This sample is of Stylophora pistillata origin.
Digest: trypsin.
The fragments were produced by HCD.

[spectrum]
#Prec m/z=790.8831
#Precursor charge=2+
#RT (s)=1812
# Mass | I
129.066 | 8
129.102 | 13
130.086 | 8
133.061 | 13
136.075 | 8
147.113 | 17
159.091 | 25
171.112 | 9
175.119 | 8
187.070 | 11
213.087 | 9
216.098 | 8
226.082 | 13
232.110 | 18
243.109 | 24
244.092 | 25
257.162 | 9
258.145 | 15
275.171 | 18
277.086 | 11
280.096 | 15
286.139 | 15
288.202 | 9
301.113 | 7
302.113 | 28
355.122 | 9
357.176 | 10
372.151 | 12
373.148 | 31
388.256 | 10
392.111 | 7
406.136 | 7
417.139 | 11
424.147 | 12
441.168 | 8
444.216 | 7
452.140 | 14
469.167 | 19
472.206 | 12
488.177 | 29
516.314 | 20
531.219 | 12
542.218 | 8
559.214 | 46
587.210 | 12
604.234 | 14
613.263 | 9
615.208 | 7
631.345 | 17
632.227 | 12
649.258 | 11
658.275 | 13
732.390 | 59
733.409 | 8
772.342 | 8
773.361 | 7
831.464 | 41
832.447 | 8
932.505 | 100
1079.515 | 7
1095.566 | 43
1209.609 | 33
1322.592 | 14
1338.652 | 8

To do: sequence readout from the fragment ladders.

The precursor ion (m/z 790.8831, charge 2+) has a neutral mass of 1579.752 Da.

y series read C-terminus first; origin at water plus a proton (19.018):
y1 147.113: +128.095 = K
y2 275.171: +128.058 = Q
y3 388.256: +113.085 = L/I
y4 516.314: +128.058 = Q
y5 631.345: +115.031 = D
y6 732.390: +101.045 = T
y7 831.464: +99.074 = V
y8 932.505: +101.041 = T
y9 1095.566: +163.061 = Y
y10 1209.609: +114.043 = N
y11 1338.652: +129.043 = E
Beyond the last y ion, up to the whole peptide (MH+): 242.11 = tentatively E + L/I, or N + Q, order unknown

Take a proton (1.007) as the start and read the b series from the N-terminus:
b? 129.066: +128.059 = tentatively Q, or A + G, order unknown
b? 243.109: +114.043 = N
b? 372.151: +129.042 = E
b? 649.258: +277.107 = tentatively N + Y, order unknown

What the steps support is {128.059}NENYTVTDQLQK; they leave the rest open. Read L as L or I.

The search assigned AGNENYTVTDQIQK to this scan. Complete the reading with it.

Gap 128.059 -> AG (128.059)
Total: 1579.748 Da calculated, 1579.752 Da from the precursor.

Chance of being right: 99%
Labelled peaks:
mz,ion
129.07,b2
129.10,y1-H2O
130.09,y1-NH3
136.08,imm Y
147.11,y1
216.10,internal-NE-CO
226.08,b3-NH3
243.11,b3
244.09,internal-NE
257.16,y2-H2O
258.15,y2-NH3
275.17,y2
301.11,internal-GNE
355.12,b4-NH3
357.18,internal-DQI
372.15,b4
388.26,y3
469.17,b5-NH3
516.31,y4
631.35,y5
632.23,b6-NH3
649.26,b6
732.39,y6
831.46,y7
932.51,y8
1095.57,y9
1209.61,y10
1338.65,y11